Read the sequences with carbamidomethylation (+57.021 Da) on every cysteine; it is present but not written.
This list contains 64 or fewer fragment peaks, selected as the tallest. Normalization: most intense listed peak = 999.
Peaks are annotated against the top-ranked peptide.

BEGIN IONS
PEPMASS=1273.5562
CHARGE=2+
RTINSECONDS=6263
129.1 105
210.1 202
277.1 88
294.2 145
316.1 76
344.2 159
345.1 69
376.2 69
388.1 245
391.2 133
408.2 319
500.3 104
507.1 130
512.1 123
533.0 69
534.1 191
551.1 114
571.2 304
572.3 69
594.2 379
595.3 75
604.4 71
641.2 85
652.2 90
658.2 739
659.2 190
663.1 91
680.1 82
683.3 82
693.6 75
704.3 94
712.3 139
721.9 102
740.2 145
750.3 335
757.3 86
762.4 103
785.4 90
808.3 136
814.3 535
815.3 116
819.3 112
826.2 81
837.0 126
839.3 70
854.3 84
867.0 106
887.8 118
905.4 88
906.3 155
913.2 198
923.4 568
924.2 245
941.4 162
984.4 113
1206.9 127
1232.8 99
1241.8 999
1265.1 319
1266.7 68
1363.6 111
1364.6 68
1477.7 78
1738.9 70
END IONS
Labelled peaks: y2 = 294.2, y3 = 408.2, y4 = 571.2, y5 = 658.2, y6 = 757.3, y7 = 814.3, y12 = 1363.6, y15 = 1738.9, b4 = 388.1, b5 = 551.1, b6 = 680.1, b7 = 808.3, b8 = 923.4, b13++ = 750.3, b14++ = 785.4, b15++ = 867.0, y1-H2O = 129.1, y2-NH3 = 277.1, y3-NH3 = 391.2, y5-NH3 = 641.2, y6-NH3 = 740.2, b5-NH3 = 534.1, b6-NH3 = 663.1, b8-H2O = 905.4, b8-NH3 = 906.3, a6 = 652.2, y4 iso1 = 572.3, y5 iso1 = 659.2, y7 iso1 = 815.3, b8 iso1 = 924.2, y12 iso1 = 1364.6
Interpretation: DSGQYEKDFLEADAYGVSYNM(+15.99)K, confident, 99%
Elemental formula: C111H160N26O41S; Calculated mass: 2545.0955 Da; Mass error: +0.9 ppm; Explained intensity: 55%; Backbone bonds with an ion: 14 of 21; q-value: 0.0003; Measured neutral mass: 2545.098 Da

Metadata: Digested with trypsin. MS/MS fragmentation: HCD. Fragment m/z values are accurate only to about 0.5.